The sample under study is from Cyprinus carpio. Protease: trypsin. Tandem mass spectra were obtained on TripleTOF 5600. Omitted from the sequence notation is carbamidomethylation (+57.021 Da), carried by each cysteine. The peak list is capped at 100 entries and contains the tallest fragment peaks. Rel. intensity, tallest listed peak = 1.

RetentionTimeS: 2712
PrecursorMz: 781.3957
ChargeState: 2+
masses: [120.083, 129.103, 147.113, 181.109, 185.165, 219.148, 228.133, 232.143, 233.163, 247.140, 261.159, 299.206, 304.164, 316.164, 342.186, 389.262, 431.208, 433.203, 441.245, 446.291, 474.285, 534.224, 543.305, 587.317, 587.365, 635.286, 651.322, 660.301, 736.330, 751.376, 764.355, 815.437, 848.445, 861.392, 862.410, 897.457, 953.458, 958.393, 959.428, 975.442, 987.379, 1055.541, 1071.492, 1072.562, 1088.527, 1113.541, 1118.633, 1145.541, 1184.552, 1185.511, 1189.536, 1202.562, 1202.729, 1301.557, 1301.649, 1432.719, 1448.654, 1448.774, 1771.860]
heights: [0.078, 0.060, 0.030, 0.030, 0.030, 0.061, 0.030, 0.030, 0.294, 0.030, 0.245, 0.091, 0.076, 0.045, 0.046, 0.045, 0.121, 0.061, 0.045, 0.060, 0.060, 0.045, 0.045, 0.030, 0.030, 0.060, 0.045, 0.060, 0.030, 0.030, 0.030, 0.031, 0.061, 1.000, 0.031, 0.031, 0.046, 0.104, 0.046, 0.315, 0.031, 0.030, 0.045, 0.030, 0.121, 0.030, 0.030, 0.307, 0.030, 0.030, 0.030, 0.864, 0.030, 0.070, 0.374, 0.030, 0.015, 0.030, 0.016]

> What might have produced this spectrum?
IFVGGLNPETTEER - 0.99

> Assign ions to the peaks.
| m/z | ion |
|---|---|
| 304.164 | y2 |
| 433.203 | y3 |
| 764.355 | y6 |
| 861.392 | y7 |
| 431.208 | y7²⁺ |
| 975.442 | y8 |
| 1088.527 | y9 |
| 1145.541 | y10 |
| 1202.562 | y11 |
| 1301.649 | y12 |
| 651.322 | y12²⁺ |
| 261.159 | b2 |
| 587.365 | b6 |
| 958.393 | y8-NH3 |
| 1071.492 | y9-NH3 |
| 1184.552 | y11-H2O |
| 233.163 | a2 |
| 228.133 | int(LN) |
| 120.083 | imm F |

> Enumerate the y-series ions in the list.
y2, y3, y6, y7, y8, y9, y10, y11 and y12.

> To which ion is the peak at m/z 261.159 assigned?
Peak m/z 261.159 -> b2: the first 2 residues (IF), charge 1+.